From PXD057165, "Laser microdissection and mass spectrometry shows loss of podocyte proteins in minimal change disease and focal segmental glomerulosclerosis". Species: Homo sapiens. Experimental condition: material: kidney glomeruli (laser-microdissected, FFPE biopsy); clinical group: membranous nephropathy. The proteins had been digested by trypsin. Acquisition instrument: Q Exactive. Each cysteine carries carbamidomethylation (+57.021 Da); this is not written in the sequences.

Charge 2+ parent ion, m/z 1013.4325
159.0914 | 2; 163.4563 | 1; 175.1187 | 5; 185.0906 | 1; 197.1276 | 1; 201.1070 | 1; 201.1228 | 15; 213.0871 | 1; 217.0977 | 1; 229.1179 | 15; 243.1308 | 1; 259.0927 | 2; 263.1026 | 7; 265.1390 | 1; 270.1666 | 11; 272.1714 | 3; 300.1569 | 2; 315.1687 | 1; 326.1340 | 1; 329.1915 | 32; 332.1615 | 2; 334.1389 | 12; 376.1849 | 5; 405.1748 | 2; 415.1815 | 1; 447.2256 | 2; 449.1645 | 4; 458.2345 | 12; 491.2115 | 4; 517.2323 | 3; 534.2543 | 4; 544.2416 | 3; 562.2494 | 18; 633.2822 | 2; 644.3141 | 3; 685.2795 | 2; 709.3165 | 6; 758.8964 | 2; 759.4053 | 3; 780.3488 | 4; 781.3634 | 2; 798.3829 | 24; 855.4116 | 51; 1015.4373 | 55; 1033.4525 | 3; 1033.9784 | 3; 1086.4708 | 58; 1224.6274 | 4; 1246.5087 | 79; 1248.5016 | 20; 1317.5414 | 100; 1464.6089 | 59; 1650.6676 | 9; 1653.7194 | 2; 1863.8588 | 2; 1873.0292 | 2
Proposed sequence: DLFDAFACACGPGWEGPR
Estimated confidence: 99%
Modified residues: only the fixed ones
Elemental formula: C89H124N24O27S2
Monoisotopic mass: 2024.8509 Da
Intensity explained: 87%
Backbone bonds with an ion: 15 of 17
Protein: Protein crumbs homolog 2 (CRB2, Q5IJ48)
Neutral mass: 2024.850 Da
Residues whose order the peaks leave open: D1-L2, P12-G13
Ion assignments:
159.0914 | 2 <W immonium>; 163.4563 | 1 <?>; 175.1187 | 5 <y1>; 185.0906 | 1 <?>; 197.1276 | 1 <?>; 201.1070 | 1 <?>; 201.1228 | 15 <a2>; 213.0871 | 1 <?>; 217.0977 | 1 <?>; 229.1179 | 15 <b2>; 243.1308 | 1 <?>; 259.0927 | 2 <?>; 263.1026 | 7 <FD internal>; 265.1390 | 1 <?>; 270.1666 | 11 <?>; 272.1714 | 3 <y2>; 300.1569 | 2 <?>; 315.1687 | 1 <?>; 326.1340 | 1 <?>; 329.1915 | 32 <y3>; 332.1615 | 2 <?>; 334.1389 | 12 <FDA internal>; 376.1849 | 5 <b3>; 405.1748 | 2 <DAFA internal>; 415.1815 | 1 <?>; 447.2256 | 2 <LFDA internal>; 449.1645 | 4 <?>; 458.2345 | 12 <y4>; 491.2115 | 4 <b4>; 517.2323 | 3 <?>; 534.2543 | 4 <a5>; 544.2416 | 3 <b5-18>; 562.2494 | 18 <b5>; 633.2822 | 2 <?>; 644.3141 | 3 <y5>; 685.2795 | 2 <?>; 709.3165 | 6 <b6>; 758.8964 | 2 <?>; 759.4053 | 3 <?>; 780.3488 | 4 <b7>; 781.3634 | 2 <y7-17>; 798.3829 | 24 <y7>; 855.4116 | 51 <y8>; 1015.4373 | 55 <y9>; 1033.4525 | 3 <?>; 1033.9784 | 3 <?>; 1086.4708 | 58 <y10>; 1224.6274 | 4 <?>; 1246.5087 | 79 <y11>; 1248.5016 | 20 <?>; 1317.5414 | 100 <y12>; 1464.6089 | 59 <y13>; 1650.6676 | 9 <y15>; 1653.7194 | 2 <?>; 1863.8588 | 2 <?>; 1873.0292 | 2 <?>